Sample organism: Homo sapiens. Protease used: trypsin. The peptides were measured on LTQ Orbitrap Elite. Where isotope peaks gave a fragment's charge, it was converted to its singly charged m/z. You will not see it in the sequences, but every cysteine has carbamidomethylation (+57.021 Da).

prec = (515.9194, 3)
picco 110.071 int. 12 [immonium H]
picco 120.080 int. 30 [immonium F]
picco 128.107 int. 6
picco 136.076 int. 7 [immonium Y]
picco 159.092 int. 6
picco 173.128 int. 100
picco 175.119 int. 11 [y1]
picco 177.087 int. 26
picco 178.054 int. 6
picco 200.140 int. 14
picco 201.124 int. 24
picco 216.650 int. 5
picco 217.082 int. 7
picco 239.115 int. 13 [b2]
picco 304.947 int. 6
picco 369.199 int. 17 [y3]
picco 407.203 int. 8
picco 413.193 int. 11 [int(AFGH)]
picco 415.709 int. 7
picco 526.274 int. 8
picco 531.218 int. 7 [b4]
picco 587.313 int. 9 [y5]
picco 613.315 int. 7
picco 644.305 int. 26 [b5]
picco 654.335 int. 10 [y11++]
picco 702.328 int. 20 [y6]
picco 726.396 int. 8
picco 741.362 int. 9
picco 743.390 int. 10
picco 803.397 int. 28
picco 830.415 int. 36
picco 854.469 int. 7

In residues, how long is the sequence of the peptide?
13 amino acid residues.

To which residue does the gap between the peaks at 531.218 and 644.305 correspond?
A gap of 113.087 fits leucine or isoleucine (L/I), residue mass 113.084.

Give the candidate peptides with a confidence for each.
THYELVTDAFGHR - almost certain, 99%